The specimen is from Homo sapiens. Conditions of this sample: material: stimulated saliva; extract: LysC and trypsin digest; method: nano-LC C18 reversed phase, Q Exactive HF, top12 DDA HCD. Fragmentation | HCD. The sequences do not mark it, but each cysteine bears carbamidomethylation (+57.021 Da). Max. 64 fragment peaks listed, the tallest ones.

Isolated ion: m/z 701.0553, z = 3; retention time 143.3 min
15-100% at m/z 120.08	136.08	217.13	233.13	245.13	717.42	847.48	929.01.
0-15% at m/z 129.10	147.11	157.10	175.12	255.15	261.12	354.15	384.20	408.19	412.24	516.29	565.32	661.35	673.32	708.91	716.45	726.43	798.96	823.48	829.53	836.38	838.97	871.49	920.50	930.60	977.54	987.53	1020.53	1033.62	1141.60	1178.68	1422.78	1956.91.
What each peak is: 120.08: immonium F, 136.08: immonium Y, 175.12: y1, 217.13: a2, 233.13: PY-28 internal, 245.13: b2, 255.15: y2-17, 261.12: PY internal, 408.19: b3, 412.24: y7^2+, 516.29: y4, 565.32: y14^3+, 661.35: PYPFR internal, 708.91: y12-17^2+, 717.42: y12^2+, 726.43: y6, 798.96: y13^2+, 823.48: y7, 838.97: y14-17^2+, 847.48: y14^2+, 920.50: y15-17^2+, 929.01: y15^2+, 977.54: y16^2+, 1033.62: y9
Best candidate: FPYPYPFRPLPPIPFPR - confident
Formula: C109H149N23O20
Theoretical neutral mass: 2100.1349 Da
Precursor mass error: +4.3 ppm
Intensity explained: 92%
Observed mass: 2100.144 Da